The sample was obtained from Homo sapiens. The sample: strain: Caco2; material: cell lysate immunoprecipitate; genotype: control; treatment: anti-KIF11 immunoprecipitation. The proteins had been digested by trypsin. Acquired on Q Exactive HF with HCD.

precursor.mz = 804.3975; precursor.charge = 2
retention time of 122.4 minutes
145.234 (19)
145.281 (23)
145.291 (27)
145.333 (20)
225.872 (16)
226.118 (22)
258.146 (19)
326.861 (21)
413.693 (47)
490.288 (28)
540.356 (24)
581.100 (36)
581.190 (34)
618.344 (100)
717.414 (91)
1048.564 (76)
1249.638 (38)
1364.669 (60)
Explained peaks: 490.288 (y4+), 618.344 (y6+ +GA), 717.414 (y7+ +V), 1048.564 (y9+ +W[+31.9898]I), 1249.638 (y11+ +SN), 1364.669 (y12+ +D), 258.146 (y2-H2O+), 226.118 (b3-H2O+)
Top hit: GSVDSNW[+31.9898]IVGATLEK
Confidence: 0.40
Alternatives: something unlisted, 0.60
Precursor neutral mass: 1606.780 Da